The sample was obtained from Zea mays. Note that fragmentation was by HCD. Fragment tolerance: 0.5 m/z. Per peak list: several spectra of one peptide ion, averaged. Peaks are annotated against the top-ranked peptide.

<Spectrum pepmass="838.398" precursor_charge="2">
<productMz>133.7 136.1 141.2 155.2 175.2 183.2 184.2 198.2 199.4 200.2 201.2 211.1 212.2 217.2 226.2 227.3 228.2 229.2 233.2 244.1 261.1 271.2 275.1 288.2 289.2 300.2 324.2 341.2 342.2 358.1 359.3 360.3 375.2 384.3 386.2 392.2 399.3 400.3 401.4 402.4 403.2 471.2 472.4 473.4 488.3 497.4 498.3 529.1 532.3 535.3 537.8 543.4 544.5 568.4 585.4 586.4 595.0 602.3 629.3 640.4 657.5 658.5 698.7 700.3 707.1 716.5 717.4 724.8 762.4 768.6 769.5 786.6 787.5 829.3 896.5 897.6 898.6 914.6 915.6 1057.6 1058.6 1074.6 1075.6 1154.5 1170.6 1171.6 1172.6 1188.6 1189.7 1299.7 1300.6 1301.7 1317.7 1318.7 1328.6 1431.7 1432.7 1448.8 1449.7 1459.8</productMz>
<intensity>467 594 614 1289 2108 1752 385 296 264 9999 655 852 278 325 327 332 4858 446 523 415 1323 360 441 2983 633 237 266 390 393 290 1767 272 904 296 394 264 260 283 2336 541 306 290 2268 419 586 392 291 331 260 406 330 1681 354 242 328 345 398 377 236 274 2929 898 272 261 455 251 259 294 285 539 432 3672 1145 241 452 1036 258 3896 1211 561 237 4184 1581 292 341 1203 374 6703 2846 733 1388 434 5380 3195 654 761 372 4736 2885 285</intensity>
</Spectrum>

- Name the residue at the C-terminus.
  That is arginine (R).

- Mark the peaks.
  175.2: y1 +R
288.2: y2 +L
401.4: y3 +I
472.4: y4 +A
543.4: y5 +A
657.5: y6 +N
786.6: y7 +E
914.6: y8 +Q
1074.6: y9 +C(cam)
1188.6: y10 +N
1317.7: y11 +E
1448.8: y12 +M
228.2: b2 +NI
359.3: b3 +M
488.3: b4 +E
602.3: b5 +N
762.4: b6 +C(cam)
271.2: y2-NH3
640.4: y6-NH3
768.6: y7-H2O
896.5: y8-H2O
897.6: y8-NH3
1057.6: y9-NH3
1170.6: y10-H2O
1171.6: y10-NH3
1299.7: y11-H2O
1300.6: y11-NH3
1431.7: y12-NH3
211.1: b2-NH3
341.2: b3-H2O
342.2: b3-NH3
471.2: b4-NH3
585.4: b5-NH3
200.2: a2
360.3: b3 isotope
402.4: y3 isotope
473.4: y4 isotope
544.5: y5 isotope
658.5: y6 isotope
787.5: y7 isotope
898.6: y8-NH3 isotope
915.6: y8 isotope
1058.6: y9-NH3 isotope
1075.6: y9 isotope
1172.6: y10-NH3 isotope
1189.7: y10 isotope
1301.7: y11-NH3 isotope
1318.7: y11 isotope
1432.7: y12-NH3 isotope
1449.7: y12 isotope

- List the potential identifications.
  NIMENC(cam)QENAAILR (confidence 99%)

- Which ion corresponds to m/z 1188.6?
  m/z 1188.6, ion y10, the last 10 residues (NCQENAAILR), charge 1+.

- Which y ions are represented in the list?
  y1, y2, y3, y4, y5, y6, y7, y8, y9, y10, y11 and y12.